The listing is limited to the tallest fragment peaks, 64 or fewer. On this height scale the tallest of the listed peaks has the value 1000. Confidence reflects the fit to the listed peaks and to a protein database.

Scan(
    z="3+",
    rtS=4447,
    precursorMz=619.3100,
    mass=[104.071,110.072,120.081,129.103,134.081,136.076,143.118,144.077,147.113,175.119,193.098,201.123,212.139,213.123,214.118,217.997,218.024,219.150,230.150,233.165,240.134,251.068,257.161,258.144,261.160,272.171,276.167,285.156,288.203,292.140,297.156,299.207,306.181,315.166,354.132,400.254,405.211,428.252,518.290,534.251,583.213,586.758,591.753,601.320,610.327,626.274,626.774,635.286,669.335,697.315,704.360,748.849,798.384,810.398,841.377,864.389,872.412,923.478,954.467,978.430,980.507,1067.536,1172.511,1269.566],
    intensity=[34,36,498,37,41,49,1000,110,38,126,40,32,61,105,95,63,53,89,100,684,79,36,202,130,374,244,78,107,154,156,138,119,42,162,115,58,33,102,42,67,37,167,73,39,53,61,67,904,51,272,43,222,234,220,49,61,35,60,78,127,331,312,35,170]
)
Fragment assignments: y1 at 175.12; y2 at 288.20; y4 at 518.29; y6 at 704.36; y7 at 864.39; y8 at 978.43; y9 at 1172.51; y9^2 at 586.76; y10 at 1269.57; y10^2 at 635.29; y13^2 at 748.85; y14^2 at 798.38; b2 at 261.16; y5-18^2 at 315.17; y10-18^2 at 626.27; y10-17^2 at 626.77; a2 at 233.17; int. VGG at 214.12; int. PH[Carbamidomethyl] at 292.14; immonium H at 110.07; immonium F at 120.08
Peptide call: IFVGGIPH[Carbamidomethyl]NC[Carbamidomethyl]GETELR
How sure: highly likely
Mods: carbamidomethylation on H8 and carbamidomethylation on C10
Mass error: +1.9 ppm
Intensity explained: 47%
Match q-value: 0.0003
From protein: DAZ-associated protein 1 (DAZAP1, Q96EP5)
Residues: 115-130
Species: Homo sapiens
Measured neutral mass: 1854.908 Da
Residues the ladder does not order: I1-F2, G4-I6, G11-E12, T13-E14

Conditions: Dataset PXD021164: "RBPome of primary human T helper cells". Sample origin: Homo sapiens. Conditions of this sample: material: CD4+ T helper cells (TH0 culture); treatment: UV crosslinking; extract: oligo-dT RNA interactome capture eluate, RNase treated. Protease: trypsin. The spectra come from Q Exactive HF, and fragmentation was by HCD.